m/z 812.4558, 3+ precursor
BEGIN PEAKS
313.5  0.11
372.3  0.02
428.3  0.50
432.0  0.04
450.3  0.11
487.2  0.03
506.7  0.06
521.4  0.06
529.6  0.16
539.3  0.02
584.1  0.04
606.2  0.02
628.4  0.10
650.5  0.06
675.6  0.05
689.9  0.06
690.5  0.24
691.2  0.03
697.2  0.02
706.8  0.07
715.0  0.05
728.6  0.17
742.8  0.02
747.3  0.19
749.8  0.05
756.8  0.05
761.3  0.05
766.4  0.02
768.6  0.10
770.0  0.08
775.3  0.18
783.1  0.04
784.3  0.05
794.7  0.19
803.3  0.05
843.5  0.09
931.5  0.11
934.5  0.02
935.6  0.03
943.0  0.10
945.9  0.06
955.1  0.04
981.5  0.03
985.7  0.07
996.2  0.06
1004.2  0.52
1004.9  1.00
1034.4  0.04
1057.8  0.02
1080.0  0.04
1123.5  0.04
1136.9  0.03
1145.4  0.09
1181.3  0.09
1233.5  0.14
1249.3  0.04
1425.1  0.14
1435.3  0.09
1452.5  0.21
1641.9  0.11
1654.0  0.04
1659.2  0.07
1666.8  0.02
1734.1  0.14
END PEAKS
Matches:
1. LGANEAPPAIVSIFLGDQLTPALK (90%)
Modifications: none | Elemental formula: C112H183N27O33 | Mass error: -0.7 ppm | Bonds covered: 6 of 23 | Protein's organism: Eubacterium maltosivorans | Residues the ladder does not order: L1-P8, A9-I10, V11-F14, L15-L19, P21-L23
Labelled peaks:
mz,ion
428.3,y4
529.6,y5
539.3,b6-NH3
691.2,b14 2+
843.5,y16 2+
934.5,b10
1004.9,b20 2+
1145.4,b23 2+

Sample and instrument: Taxon: Eubacterium maltosivorans. Eubacterium maltosivorans, a human intestinal acetogen, was grown on lactate plus acetate, on H2/CO2, or on glucose to find proteins involved in lactate use and in the Wood-Ljungdahl pathway. Cell proteomes from each growth condition (three biological replicates each) were compared. Sample conditions: material: cells; time: late exponential phase. Enzyme used for proteolysis: trypsin. Measured on LTQ Orbitrap (CID). The fragment scans are low resolution (about ±0.5 m/z).